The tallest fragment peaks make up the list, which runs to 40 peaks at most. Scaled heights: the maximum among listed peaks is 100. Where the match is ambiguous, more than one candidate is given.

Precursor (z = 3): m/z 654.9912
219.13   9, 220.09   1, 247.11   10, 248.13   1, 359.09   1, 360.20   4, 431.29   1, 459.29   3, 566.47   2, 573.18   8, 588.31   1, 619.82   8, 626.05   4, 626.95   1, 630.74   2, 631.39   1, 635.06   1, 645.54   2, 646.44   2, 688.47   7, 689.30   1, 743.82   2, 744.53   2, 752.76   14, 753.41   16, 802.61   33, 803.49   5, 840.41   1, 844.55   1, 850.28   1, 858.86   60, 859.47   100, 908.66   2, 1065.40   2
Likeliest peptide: FVLVEDEPEDGLSKEEK 99%
Formula: C86H135N19O33
Calculated mass: 1961.9470 Da
Error: +2.4 ppm
Bonds covered: 5 of 16
Precursor neutral mass: 1961.952 Da
Residues whose order the peaks leave open: F1-V2, E7-K17
Fragment matches: a2 (219.13), b2 (247.11), b3 (360.20), b4 (459.29), y15^3+ (573.18), y11^2+ (630.74), y12^2+ (688.47), y13^2+ (752.76), y14^2+ (802.61), y15^2+ (858.86)

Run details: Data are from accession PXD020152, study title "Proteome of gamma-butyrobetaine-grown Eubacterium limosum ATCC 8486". Sample from Eubacterium limosum. Sample details: strain: ATCC 8486; genome: CP019962.1; material: cells; treatment: gamma-butyrobetaine as growth substrate; dose: 50 mM; medium: defined anaerobic low salt medium. Proteins were proteolysed with trypsin. Data were collected on Orbitrap Fusion. Fragment m/z values are accurate only to about 0.5.